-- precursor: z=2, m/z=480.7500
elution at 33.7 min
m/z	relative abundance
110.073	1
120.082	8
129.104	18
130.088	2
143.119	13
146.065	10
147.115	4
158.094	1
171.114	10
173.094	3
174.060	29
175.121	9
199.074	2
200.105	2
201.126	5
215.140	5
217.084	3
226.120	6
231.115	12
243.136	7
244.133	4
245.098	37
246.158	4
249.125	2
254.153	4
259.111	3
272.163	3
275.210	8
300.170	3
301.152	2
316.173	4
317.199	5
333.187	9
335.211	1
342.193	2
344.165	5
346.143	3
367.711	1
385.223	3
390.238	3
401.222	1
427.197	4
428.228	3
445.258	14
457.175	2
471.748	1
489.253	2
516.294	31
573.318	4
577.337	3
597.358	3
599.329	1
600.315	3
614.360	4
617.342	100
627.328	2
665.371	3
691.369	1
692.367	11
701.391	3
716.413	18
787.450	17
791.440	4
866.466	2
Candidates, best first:
1. [+42.0106]-MAVTAQAAR, 0.90
Modifications: acetylation on the N-terminus; Formula: C39H69N13O13S; Theoretical neutral mass: 959.4859 Da; Mass error: -0.4 ppm; Bonds covered: 8 of 8; Source protein: Phosphomannomutase 1 (PMM1, Q92871); Location: 1-9; Measured neutral mass: 959.485 Da; Stretches of unproven order: none
What each peak is: int AV-CO (143.119), a(1)+ (146.065), y(1)-NH3+ (158.094), int AV (171.114), int TA (173.094), b(1)+ (174.060), y(1)+ (175.121), int AQ (200.105), int VT (201.126), b(2)+ (245.098), y(2)+ (246.158), int AVT-H2O (254.153), int AVT (272.163), y(3)-NH3+ (300.170), int TAQ (301.152), a(3)+ (316.173), y(3)+ (317.199), b(3)+ (344.165), y(8)-H2O++ (385.223), y(4)-NH3+ (428.228), y(4)+ (445.258), precursor-H2O++ (471.748), y(5)+ (516.294), y(6)-H2O+ (599.329), y(6)-NH3+ (600.315), y(6)+ (617.342), y(7)+ (716.413), y(8)+ (787.450)

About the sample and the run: Sample: Homo sapiens. Proteolysis: trypsin. Dissociation method: HCD.